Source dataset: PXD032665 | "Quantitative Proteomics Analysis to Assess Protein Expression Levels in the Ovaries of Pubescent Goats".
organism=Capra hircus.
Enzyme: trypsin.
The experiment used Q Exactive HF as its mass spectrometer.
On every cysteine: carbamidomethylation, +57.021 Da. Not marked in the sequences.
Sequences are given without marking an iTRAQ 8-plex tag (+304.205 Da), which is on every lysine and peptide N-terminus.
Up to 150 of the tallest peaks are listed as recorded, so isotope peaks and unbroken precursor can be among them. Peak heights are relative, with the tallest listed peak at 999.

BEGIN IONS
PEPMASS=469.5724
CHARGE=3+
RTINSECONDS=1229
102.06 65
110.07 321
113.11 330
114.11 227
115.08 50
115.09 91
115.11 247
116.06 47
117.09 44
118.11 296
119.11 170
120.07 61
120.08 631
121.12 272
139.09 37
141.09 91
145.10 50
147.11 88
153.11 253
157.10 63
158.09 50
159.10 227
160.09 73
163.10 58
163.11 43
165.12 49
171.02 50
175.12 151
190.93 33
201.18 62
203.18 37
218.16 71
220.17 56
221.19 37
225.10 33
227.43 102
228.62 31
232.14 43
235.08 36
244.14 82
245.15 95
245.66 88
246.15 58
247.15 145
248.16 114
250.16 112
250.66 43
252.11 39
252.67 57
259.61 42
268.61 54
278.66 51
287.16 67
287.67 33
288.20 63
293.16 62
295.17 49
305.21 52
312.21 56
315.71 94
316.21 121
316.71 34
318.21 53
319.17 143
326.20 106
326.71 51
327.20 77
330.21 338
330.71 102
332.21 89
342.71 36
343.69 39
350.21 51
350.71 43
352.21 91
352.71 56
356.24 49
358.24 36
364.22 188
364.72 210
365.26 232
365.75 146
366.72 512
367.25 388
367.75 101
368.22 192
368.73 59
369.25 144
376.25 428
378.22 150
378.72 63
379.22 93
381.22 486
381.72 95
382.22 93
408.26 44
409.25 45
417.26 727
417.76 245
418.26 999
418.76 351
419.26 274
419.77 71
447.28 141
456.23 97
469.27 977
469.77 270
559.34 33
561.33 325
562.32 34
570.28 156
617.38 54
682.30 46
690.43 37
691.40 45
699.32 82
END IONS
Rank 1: AANFENHSGR
P(correct): 99%
Elemental formula: C52[13C]7H91N20[15N]O19 | Precursor error: -3.7 ppm | Matched intensity: 23% | Bond coverage: 9 of 9 | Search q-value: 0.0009 | Residues the ladder does not order: none
Annotation: 376.25 -> b_1, 113.11 -> tag reporter, 561.33 -> b_3, 110.07 -> imm(H), 118.11 -> tag reporter, 121.12 -> tag reporter, 115.11 -> tag reporter, 114.11 -> tag reporter, 119.11 -> tag reporter, 570.28 -> y_5, 175.12 -> y_1, 319.17 -> y_3, 447.28 -> b_2, 456.23 -> y_4, 699.32 -> y_6, 160.09 -> y_3^2, 102.06 -> imm(E), 305.21 -> tag ion, 158.09 -> y_1-NH3, 682.30 -> y_6-NH3, 232.14 -> y_2, 228.62 -> y_4^2